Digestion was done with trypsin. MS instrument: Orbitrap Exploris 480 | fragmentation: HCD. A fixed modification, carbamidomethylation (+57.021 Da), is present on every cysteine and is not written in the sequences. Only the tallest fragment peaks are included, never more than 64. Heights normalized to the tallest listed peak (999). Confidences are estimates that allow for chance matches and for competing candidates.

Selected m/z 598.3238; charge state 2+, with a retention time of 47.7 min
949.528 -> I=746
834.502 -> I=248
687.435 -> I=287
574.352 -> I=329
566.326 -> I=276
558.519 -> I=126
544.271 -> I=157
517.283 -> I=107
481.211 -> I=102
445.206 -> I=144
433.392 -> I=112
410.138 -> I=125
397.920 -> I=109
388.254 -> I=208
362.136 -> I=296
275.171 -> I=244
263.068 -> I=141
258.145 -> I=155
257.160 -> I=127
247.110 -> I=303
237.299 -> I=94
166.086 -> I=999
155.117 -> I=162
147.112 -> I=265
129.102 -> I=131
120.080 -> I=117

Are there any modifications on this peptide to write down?
Yes, record oxidation on M2.

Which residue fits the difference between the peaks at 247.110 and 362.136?
The gap is 115.026, which matches aspartate (D), residue mass 115.027.

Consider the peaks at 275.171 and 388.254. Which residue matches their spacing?
The step is 113.083; leucine or isoleucine (L/I) has residue mass 113.084 and matches it.

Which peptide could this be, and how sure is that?
1. VM[Oxidation]DFLSVIQK, firm

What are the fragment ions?
* 120.080 = imm F
* 129.102 = y1-18
* 147.112 = y1
* 247.110 = b2
* 257.160 = y2-18
* 258.145 = y2-17
* 263.068 = internal M[Oxidation]D
* 275.171 = y2
* 362.136 = b3
* 388.254 = y3
* 410.138 = internal M[Oxidation]DF
* 445.206 = b4-64
* 574.352 = y5
* 687.435 = y6
* 834.502 = y7
* 949.528 = y8

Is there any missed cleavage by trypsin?
There are none.